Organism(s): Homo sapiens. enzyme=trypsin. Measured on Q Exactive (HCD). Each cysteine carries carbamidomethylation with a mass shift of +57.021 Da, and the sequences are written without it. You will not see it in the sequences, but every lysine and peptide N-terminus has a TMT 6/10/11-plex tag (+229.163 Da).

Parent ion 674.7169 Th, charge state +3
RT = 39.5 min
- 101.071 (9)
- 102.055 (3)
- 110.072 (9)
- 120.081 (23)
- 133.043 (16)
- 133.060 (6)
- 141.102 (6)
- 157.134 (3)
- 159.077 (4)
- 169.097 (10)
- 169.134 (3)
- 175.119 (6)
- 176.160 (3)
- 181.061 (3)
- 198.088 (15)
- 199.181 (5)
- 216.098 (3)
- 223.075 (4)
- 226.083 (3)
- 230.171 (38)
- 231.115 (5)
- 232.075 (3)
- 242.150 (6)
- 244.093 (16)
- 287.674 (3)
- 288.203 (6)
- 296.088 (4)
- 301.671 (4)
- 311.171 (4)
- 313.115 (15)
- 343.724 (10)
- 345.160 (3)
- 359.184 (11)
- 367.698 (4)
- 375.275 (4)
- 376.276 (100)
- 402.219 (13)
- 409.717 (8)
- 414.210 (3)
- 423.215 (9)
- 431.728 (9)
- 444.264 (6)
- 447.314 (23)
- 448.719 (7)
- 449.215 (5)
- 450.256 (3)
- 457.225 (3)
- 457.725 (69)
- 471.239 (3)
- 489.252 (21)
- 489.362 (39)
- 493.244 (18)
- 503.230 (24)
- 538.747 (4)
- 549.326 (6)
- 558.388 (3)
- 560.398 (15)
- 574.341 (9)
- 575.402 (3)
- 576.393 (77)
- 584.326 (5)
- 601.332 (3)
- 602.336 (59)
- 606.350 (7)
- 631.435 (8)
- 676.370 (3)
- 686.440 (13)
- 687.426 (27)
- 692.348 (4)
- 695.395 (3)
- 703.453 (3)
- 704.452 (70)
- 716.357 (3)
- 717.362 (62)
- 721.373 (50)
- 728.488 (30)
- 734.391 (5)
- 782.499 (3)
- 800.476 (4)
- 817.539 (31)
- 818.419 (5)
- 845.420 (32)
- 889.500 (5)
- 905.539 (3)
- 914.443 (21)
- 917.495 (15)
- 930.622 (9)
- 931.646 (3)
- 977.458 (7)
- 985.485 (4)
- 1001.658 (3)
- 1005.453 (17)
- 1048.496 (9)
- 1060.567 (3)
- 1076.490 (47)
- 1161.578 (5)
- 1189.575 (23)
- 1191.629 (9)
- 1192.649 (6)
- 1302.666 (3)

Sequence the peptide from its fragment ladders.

A neutral mass of 2021.129 Da follows from the precursor at m/z 674.7169 with charge 3+.

y series | from C-terminus | start H2O + H+ (19.018):
y1 376.276: +357.258 = K(+229.16)
y2 447.314: +71.038 = A
y3 560.398: +113.084 = L/I
y4 631.435: +71.037 = A
y5 728.488: +97.053 = P
Remainder from the last y ion to MH+: 1293.65 = a stretch that the mass alone does not identify

Beginning at a proton (1.007), read the b ions from the N-terminus:
b2 450.256: +449.249 = possibly G + Y, after taking off the terminal +229.16
b3 549.326: +99.070 = V
b4 606.350: +57.024 = G
b5 721.373: +115.023 = D
b6 818.419: +97.046 = P
b7 917.495: +99.076 = V

Across the two ladders, b 917.495 to the complement of y 728.488: 377.16 = a stretch that the mass alone does not identify

Combined: [449.249]VGDPV[377.16]PALAK. These steps give only the mass of each gap. L is written for L/I.

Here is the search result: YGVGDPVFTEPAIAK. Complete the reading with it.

449.249 Da is (tmt)-YG, whose residues add up to 449.248.
377.16 Da is FTE, whose residues add up to 377.159.
The whole peptide comes to 2021.124 Da, against 2021.129 measured.

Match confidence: 99%
Peak annotations: 376.276 y1; 447.314 y2; 560.398 y3; 631.435 y4; 728.488 y5; 450.256 b2; 549.326 b3; 606.350 b4; 721.373 b5; 818.419 b6; 917.495 b7; 889.500 a7; 102.055 imm(E); 120.081 imm(F); 230.171 tag ion